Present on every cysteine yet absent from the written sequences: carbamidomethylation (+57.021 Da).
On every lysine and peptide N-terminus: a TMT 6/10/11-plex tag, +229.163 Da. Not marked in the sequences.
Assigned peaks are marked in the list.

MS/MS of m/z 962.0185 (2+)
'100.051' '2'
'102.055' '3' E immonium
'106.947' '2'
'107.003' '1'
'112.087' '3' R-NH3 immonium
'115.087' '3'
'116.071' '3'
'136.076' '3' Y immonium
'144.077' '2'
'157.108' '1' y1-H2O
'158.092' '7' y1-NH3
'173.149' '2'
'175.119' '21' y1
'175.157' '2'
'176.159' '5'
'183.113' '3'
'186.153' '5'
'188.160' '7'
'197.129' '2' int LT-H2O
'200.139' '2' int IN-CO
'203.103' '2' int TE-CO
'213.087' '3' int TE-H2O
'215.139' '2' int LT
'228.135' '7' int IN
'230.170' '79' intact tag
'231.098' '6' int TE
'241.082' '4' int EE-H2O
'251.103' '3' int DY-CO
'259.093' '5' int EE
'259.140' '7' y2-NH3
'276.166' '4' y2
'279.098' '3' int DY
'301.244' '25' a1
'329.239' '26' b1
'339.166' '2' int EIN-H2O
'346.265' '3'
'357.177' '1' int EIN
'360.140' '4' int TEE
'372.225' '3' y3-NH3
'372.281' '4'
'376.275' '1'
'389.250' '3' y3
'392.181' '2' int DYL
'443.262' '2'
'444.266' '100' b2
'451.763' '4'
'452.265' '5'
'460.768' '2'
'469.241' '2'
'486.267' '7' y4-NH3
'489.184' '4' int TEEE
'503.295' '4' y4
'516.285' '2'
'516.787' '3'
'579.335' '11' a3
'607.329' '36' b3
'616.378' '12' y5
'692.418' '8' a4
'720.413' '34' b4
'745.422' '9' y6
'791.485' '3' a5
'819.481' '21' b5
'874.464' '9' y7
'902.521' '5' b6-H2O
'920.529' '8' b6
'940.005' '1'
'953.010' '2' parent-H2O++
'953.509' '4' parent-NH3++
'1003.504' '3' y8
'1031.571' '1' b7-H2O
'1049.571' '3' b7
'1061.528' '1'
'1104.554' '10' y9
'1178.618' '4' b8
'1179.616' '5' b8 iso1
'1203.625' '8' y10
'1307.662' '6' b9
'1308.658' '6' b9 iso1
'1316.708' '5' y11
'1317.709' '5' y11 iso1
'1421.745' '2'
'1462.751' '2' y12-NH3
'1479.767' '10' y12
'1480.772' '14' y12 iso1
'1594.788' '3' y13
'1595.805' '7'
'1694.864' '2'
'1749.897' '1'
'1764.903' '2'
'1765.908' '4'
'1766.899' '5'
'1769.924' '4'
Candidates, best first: {"VDYLVTEEEINLTR": "99%"}
Intensity explained: 86%
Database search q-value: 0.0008
Measured neutral mass: 1922.022 Da
Stretches of unproven order: none

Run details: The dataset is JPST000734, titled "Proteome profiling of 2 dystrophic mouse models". The sample was sourced from Mus musculus. The sample: strain: C57BL/6 background; material: tibialis anterior muscle; health: mixed: healthy and Duchenne muscular dystrophy models; time: 80 weeks of age; multiplexed genotypes: wild type, mdx, mdx52 (3 mice each); fraction: IEF fraction 15. Protease used: trypsin. Mass spectrometer Q Exactive, fragmentation HCD.